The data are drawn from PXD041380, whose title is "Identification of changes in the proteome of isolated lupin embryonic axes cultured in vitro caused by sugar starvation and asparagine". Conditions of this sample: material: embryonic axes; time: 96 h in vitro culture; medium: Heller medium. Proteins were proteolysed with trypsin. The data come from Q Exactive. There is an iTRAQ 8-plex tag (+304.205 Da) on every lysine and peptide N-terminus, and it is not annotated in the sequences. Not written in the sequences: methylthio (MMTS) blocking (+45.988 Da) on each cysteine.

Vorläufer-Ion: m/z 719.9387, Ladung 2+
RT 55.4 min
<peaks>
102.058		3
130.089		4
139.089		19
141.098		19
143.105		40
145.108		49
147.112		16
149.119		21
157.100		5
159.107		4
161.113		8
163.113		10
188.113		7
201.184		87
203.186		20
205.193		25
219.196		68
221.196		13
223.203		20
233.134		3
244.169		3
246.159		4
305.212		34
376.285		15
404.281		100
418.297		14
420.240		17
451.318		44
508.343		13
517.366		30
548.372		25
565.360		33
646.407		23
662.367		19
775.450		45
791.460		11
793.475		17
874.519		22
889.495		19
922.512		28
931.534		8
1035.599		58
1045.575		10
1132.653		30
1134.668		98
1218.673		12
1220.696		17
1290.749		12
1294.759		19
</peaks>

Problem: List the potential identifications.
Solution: VIEEVGGK
Estimated probability: 0.99

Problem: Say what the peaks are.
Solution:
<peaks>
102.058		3 ?
130.089		4 ?
139.089		19 ?
141.098		19 ?
143.105		40 ?
145.108		49 ?
147.112		16 ?
149.119		21 ?
157.100		5 ?
159.107		4 ?
161.113		8 ?
163.113		10 ?
188.113		7 ?
201.184		87 ?
203.186		20 ?
205.193		25 ?
219.196		68 ?
221.196		13 ?
223.203		20 ?
233.134		3 ?
244.169		3 ?
246.159		4 ?
305.212		34 cleaved tag
376.285		15 a1
404.281		100 b1
418.297		14 ?
420.240		17 ?
451.318		44 y1
508.343		13 y2
517.366		30 b2
548.372		25 ?
565.360		33 y3
646.407		23 b3
662.367		19 ?
775.450		45 b4
791.460		11 ?
793.475		17 y5
874.519		22 b5
889.495		19 ?
922.512		28 y6
931.534		8 b6
1035.599		58 y7
1045.575		10 ?
1132.653		30 ?
1134.668		98 ?
1218.673		12 ?
1220.696		17 ?
1290.749		12 ?
1294.759		19 ?
</peaks>

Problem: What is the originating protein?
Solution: lactoylglutathione lyase (Lalb_Chr13g0304281, A0A6A4PKJ3, Lupinus albus), residues 234 to 241; it is shared, with other genes numbering 1.

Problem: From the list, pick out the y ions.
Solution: y1, y2, y3, y5, y6 and y7.

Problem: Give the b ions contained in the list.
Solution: b1, b2, b3, b4, b5 and b6.